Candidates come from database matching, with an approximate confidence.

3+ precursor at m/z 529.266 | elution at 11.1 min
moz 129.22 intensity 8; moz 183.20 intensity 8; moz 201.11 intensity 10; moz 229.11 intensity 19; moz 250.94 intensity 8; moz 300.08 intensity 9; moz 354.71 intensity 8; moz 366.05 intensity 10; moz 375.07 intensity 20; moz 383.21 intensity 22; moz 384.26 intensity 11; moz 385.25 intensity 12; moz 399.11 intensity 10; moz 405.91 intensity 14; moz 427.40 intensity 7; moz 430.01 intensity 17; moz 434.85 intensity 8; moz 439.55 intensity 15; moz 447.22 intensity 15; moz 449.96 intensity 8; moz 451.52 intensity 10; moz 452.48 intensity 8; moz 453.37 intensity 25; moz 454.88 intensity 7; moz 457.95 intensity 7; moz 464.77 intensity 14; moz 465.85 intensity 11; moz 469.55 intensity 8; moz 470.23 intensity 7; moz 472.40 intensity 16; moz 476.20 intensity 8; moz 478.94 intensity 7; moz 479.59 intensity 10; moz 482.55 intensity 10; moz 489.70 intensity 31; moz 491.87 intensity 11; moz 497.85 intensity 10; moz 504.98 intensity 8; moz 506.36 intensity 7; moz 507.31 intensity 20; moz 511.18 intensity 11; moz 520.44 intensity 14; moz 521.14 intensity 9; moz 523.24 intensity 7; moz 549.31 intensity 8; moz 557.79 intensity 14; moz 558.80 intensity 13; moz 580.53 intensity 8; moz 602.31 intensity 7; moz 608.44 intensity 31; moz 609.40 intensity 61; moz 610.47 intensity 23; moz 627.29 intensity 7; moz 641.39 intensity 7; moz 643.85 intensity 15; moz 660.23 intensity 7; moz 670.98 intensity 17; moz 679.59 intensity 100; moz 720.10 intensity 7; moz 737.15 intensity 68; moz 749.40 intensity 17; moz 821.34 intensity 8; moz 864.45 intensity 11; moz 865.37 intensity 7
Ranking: {"LDAATHRPDPEHAR": 0.99}
PTMs: none
Molecular formula: C66H104N24O22
Calculated monoisotopic mass: 1584.7757 Da
Intensity explained: 44%
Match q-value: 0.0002
Observed mass: 1584.776 Da
Order not fixed by the main ion series: H6-R7, P8-E11, H12-R14
Fragment ions: {"y3": 383.21, "y7": 821.34, "y9++": 557.79, "y10++": 608.44, "y11++": 643.85, "y12++": 679.59, "y13++": 737.15, "y13+++": 491.87, "b2": 229.11, "b3": 300.08, "b5": 472.40, "b11++": 602.31, "a2": 201.11, "y8++ or b9++": 489.70, "y5 or b6": 609.40}

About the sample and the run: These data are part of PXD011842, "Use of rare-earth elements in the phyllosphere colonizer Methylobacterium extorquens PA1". organism=Methylorubrum extorquens PA1. Recorded for this sample: strain: PA1; material: bacterial cells. The proteins had been digested by trypsin. MS instrument: Orbitrap Fusion | fragmentation: HCD. Low-resolution MS/MS; allow 0.5 m/z on fragment masses.